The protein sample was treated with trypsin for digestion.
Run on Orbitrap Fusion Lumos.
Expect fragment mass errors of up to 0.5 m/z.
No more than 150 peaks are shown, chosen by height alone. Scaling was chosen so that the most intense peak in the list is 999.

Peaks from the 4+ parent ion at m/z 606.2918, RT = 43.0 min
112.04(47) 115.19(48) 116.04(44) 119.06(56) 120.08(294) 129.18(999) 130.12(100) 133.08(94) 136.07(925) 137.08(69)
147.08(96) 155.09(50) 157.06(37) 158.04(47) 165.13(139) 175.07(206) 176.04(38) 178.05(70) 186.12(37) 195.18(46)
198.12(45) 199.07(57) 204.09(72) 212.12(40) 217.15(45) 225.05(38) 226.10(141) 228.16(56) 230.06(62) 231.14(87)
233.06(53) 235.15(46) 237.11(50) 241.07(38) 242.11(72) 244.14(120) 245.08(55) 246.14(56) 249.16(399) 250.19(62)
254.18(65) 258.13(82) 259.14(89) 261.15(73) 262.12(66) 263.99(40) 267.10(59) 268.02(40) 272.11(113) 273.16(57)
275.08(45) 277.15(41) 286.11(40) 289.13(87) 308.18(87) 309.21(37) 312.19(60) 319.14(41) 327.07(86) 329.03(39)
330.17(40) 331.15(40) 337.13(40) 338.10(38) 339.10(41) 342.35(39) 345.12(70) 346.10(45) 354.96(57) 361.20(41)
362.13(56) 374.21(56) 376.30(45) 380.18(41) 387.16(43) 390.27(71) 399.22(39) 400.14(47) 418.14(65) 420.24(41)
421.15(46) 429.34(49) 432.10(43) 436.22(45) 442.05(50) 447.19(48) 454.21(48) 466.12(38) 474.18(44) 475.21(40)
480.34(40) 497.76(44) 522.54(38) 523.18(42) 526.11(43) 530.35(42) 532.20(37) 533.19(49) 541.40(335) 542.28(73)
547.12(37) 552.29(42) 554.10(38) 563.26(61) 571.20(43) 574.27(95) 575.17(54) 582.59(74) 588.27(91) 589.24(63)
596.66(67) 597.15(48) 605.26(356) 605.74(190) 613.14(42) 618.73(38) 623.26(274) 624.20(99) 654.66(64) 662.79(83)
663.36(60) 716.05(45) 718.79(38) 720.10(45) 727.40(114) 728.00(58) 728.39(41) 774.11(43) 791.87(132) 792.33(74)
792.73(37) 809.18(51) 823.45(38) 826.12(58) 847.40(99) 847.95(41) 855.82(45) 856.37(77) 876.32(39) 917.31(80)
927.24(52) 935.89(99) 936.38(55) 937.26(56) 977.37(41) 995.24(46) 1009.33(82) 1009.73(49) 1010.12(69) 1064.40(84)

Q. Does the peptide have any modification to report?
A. Yes, this peptide carries carbamidomethylation on C5.

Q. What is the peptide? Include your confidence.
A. {"YIKFC[+57.0215]QEEDKSTNRPYTSR": "confident"}

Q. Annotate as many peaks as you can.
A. immonium F 120.08 | immonium Y 136.07 | y1 175.07 | y2-18 244.14 | a2 249.16 | b2-18 259.14 | b2 277.15 | y9^2+ 541.40 | b4 552.29 | y5 623.26 | y5 iso1 624.20 | y12^2+ 727.40 | y13^2+ 791.87 | y15^2+ 935.89 | y16^2+ 1009.33

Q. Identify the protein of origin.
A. Fructose-1,6-bisphosphatase class 1 (fbp, Q8XCF0), residues 220 to 238.

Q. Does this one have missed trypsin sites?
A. After K3 and K10; 2 in total.

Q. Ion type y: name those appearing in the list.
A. y1, y5, y9, y12, y13, y15 and y16.